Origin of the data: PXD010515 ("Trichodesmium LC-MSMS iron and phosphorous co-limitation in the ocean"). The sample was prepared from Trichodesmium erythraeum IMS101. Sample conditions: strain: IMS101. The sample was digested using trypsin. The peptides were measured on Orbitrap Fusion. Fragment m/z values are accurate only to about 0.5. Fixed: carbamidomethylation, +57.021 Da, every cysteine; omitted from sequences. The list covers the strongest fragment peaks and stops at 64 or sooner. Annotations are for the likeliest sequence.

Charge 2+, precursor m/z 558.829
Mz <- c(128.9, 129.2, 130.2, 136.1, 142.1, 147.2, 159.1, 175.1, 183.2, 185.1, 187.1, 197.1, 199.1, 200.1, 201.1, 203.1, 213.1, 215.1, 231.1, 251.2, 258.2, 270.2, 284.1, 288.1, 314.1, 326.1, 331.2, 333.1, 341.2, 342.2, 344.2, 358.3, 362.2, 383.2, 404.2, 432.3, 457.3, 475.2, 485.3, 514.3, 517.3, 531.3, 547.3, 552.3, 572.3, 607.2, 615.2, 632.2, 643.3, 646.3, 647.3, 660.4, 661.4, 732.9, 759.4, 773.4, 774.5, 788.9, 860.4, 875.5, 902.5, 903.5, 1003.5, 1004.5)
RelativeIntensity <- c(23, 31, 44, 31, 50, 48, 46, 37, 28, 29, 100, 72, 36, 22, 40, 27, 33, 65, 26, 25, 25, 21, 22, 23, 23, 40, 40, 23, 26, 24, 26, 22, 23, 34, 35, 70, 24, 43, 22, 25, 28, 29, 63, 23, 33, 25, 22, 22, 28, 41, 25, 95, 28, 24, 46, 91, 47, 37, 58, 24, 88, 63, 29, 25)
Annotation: y1 +K = 147.2, y3 +AL = 331.2, y4 +T = 432.3, y5 +D = 547.3, y6 +L = 660.4, y7 +L = 773.4, y8 +E = 902.5, y9 +T = 1003.5, b2 +LT = 215.1, b3 +E = 344.2, b4 +L = 457.3, y3-NH3 = 314.1, b2-H2O = 197.1, b3-H2O = 326.1, b5-H2O = 552.3, a2 = 187.1, y6+i = 661.4, y7+i = 774.5, y8+i = 903.5
Suggested sequence: LTELLDTALK
Certainty: secure
Modifications: none | Calculated monoisotopic mass: 1115.6438 Da | Measured neutral mass: 1115.643 Da | Order taken from the database: A8-L9